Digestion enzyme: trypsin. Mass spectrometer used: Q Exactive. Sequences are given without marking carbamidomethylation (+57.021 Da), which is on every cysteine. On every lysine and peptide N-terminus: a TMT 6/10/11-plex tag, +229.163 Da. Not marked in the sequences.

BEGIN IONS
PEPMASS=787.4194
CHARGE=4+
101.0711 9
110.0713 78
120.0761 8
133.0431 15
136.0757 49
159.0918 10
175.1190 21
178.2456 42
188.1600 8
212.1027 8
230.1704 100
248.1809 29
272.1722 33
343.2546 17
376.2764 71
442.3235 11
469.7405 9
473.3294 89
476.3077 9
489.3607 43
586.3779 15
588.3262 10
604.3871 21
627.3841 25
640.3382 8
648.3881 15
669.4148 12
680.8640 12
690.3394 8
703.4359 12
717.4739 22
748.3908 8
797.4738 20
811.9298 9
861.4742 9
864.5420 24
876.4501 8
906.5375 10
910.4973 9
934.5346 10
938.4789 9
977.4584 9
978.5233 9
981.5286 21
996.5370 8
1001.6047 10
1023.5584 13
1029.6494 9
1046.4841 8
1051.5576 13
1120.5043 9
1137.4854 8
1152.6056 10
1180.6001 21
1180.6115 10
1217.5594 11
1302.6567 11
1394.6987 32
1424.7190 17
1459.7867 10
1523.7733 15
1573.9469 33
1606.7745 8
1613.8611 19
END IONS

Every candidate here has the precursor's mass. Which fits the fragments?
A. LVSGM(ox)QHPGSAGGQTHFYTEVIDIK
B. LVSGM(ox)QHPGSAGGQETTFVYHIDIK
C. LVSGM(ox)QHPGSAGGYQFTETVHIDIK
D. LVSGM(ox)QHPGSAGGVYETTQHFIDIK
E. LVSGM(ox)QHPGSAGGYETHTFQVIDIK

(D)

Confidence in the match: 0.85
Fragment ions:
* 101.0711 = immonium Q
* 110.0713 = immonium H
* 136.0757 = immonium Y
* 230.1704 = intact tag
* 343.2546 = b1
* 376.2764 = y1
* 442.3235 = b2
* 489.3607 = y2
* 586.3779 = b4
* 604.3871 = y3
* 669.4148 = b5-CH4SO
* 717.4739 = y4
* 797.4738 = b6-CH4SO
* 861.4742 = b6
* 864.5420 = y5
* 934.5346 = b7-CH4SO
* 1001.6047 = y6
* 1152.6056 = b9
* 1424.7190 = b13
* 1459.7867 = b14-CH4SO
* 1523.7733 = b14